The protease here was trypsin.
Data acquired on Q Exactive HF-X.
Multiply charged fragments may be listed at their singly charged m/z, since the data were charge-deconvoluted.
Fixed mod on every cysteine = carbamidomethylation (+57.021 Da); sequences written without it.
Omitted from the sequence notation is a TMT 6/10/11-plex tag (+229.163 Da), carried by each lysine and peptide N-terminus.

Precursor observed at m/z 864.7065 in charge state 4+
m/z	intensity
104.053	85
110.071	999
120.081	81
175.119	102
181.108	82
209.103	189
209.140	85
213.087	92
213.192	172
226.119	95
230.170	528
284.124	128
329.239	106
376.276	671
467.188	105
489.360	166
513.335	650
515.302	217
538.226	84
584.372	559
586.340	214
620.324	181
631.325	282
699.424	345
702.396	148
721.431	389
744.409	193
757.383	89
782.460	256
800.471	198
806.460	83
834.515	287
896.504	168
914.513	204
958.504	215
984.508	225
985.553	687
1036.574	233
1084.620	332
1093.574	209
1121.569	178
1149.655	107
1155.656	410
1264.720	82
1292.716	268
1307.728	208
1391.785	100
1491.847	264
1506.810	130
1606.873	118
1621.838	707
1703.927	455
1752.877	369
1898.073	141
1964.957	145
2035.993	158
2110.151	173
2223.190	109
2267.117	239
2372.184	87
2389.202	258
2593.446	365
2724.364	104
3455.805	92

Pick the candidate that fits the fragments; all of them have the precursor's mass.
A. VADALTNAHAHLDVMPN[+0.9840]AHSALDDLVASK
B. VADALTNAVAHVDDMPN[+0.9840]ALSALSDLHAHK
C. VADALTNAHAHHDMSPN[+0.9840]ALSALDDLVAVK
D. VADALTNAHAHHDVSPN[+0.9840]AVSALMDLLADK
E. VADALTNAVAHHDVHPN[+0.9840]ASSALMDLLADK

Candidate B. Matches among the b and y ions: 8 for A, 28 for B, 8 for C, 8 for D and 12 for E.

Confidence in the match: 98%
Peak identities: 376.276 y1; 513.335 y2; 584.372 y3; 721.431 y4; 834.515 y5; 1036.574 y7; 1149.655 y8; 1307.728 y10; 1491.847 y12; 1606.873 y13; 1703.927 y14; 2372.184 y20; 329.239 b1; 515.302 b3; 586.340 b4; 699.424 b5; 800.471 b6; 914.513 b7; 985.553 b8; 1084.620 b9; 1155.656 b10; 1292.716 b11; 1391.785 b12; 1506.810 b13; 1621.838 b14; 1752.877 b15; 1964.957 b17; 2035.993 b18; 702.396 y11-NH3++; 782.460 b6-H2O; 896.504 b7-H2O; 1264.720 a11; 3455.805 precursor; 181.108 int. AH-CO; 209.103 int. AH; 213.087 int. PN[+0.9840]; 284.124 int. PN[+0.9840]A; 467.188 int. HVDD; 104.053 imm M; 110.071 imm H; 230.170 tag ion